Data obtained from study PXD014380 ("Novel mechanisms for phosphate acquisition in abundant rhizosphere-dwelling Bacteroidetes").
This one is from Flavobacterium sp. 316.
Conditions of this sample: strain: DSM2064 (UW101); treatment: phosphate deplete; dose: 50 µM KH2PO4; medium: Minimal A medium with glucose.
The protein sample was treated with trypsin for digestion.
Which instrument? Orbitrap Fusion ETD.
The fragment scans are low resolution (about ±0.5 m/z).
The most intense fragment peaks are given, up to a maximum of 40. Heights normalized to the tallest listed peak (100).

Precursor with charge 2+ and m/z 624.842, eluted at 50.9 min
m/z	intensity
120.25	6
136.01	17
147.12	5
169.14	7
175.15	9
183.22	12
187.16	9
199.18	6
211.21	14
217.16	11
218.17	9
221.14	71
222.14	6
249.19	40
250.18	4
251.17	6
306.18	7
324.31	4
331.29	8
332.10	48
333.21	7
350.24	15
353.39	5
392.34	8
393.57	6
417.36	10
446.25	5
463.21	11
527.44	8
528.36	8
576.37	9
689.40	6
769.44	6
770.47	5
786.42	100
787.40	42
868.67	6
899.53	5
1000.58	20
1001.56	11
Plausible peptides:
* TFTLPLIAGC(cam)R - near certain
Mods: carbamidomethylation on C10
Neutral mass: 1247.669 Da
Ion assignments: Imm-F (120.25), y1 (175.15), a2 (221.14), b2 (249.19), b3-H2O (332.10), b3 (350.24), y3 (392.34), y4 or b4 (463.21), y5 (576.37), y6 (689.40), y7 (786.42), y7 13C (787.40), y8 (899.53), y9 (1000.58), y9 13C (1001.56)